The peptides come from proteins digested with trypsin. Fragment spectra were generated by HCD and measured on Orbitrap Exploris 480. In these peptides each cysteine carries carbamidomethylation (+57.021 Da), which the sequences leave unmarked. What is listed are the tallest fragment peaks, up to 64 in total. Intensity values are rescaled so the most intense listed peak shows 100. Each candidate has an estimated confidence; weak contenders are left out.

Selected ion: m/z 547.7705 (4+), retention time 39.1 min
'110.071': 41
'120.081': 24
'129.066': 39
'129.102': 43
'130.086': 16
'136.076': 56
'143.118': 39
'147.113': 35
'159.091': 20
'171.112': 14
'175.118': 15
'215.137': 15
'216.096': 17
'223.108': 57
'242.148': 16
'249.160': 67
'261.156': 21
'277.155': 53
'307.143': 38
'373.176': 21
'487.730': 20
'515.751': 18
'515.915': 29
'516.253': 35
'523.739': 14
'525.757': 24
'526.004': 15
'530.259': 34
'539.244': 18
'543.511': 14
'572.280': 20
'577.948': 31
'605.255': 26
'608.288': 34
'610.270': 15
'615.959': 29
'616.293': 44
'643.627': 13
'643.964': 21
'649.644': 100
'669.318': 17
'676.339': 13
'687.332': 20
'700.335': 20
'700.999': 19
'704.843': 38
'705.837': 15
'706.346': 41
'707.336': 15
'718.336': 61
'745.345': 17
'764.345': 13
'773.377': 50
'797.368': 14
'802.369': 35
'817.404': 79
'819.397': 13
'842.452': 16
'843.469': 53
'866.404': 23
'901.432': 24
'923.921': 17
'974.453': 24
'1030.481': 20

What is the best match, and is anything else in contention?
AGLTNWHAGHIEVGHGMICK
Estimated confidence: 0.99

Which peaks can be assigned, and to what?
110.071 is imm. H; 129.066 is b2; 129.102 is y1-H2O; 130.086 is y1-NH3; 143.118 is internal-GL-CO; 147.113 is y1; 159.091 is imm. W; 171.112 is internal-GL; 215.137 is internal-LT; 216.096 is internal-TN; 242.148 is b3; 307.143 is y2; 373.176 is y6²⁺; 515.751 is y9²⁺; 515.915 is y14³⁺; 516.253 is y14³⁺ M+1; 543.511 is precursor-NH3⁴⁺; 572.280 is y10²⁺; 577.948 is y15³⁺; 608.288 is y5; 615.959 is y16³⁺; 616.293 is y16³⁺ M+1; 649.644 is y17³⁺; 669.318 is y12²⁺; 687.332 is y18³⁺; 704.843 is y13²⁺; 706.346 is y19³⁺; 745.345 is y6; 773.377 is y14²⁺; 802.369 is y7; 819.397 is b16²⁺; 866.404 is y15²⁺; 901.432 is y8; 1030.481 is y9

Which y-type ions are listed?
y1, y2, y5, y6, y7, y8, y9, y10, y12, y13, y14, y15, y16, y17, y18 and y19.

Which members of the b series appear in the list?
b2, b3 and b16.

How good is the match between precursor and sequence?
The calculated m/z is 547.7689, so the error is +2.9 ppm.

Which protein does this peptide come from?
Histone-lysine N-methyltransferase Smyd1 (Smyd1, P97443), residues 399 to 418.